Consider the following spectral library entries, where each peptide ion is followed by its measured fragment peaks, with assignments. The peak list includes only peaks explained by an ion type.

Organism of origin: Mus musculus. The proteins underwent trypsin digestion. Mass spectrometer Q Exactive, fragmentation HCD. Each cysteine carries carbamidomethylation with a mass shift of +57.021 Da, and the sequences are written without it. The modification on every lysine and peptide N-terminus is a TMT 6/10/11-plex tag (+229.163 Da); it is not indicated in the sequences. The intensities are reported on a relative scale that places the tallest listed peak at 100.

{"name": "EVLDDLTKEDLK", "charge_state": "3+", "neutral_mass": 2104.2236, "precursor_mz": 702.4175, "peaks": [[102.055, 3, "imm(E)"], [230.170, 100, "tag ion"], [331.218, 16, "a1"], [359.213, 34, "b1"], [376.276, 36, "y1"], [430.287, 8, "a2"], [458.281, 43, "b2"], [487.308, 9, "int. KE"], [489.360, 46, "y2"], [545.848, 3, "y5(2+)"], [571.366, 12, "b3"], [596.373, 3, "y6(2+)"], [602.335, 3, "int. KED"], [604.386, 9, "y3"], [652.913, 18, "y7(2+)"], [686.392, 23, "b4"], [710.427, 8, "y8(2+)"], [733.431, 6, "y4"], [801.419, 26, "b5"], [808.944, 12, "b10(2+)"], [809.445, 15, "b10(2+) iso1"], [914.505, 4, "b6"]]}
Confidence: 99%

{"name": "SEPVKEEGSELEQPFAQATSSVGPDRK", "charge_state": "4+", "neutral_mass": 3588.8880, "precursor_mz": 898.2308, "peaks": [[102.056, 11, "imm(E)"], [120.081, 9, "imm(F)"], [230.170, 93, "tag ion"], [266.692, 28, "y2(2+)"], [316.166, 8, "int. PFA"], [317.203, 11, "b1"], [376.276, 100, "y1"], [418.250, 10, "a2"], [446.246, 29, "b2"], [500.317, 10, "b5(2+)"], [532.379, 16, "y2"], [564.837, 10, "b6(2+)"], [629.358, 18, "b7(2+)"], [642.366, 7, "b4"], [657.870, 10, "b8(2+)"], [687.886, 9, "y11(2+)"], [701.385, 8, "b9(2+)"], [765.907, 28, "b10(2+)"], [766.409, 37, "b10(2+) iso1"], [801.480, 12, "y5"], [822.452, 19, "b11(2+)"], [845.459, 33, "y14(2+)"], [886.970, 33, "b12(2+)"], [893.975, 13, "precursor-17(4+)"], [894.228, 12, "precursor-17(4+) iso1"], [900.983, 10, "y15-17(2+)"], [950.999, 37, "b13(2+)"], [951.501, 49, "b13(2+) iso1"]]}
Confidence: 99%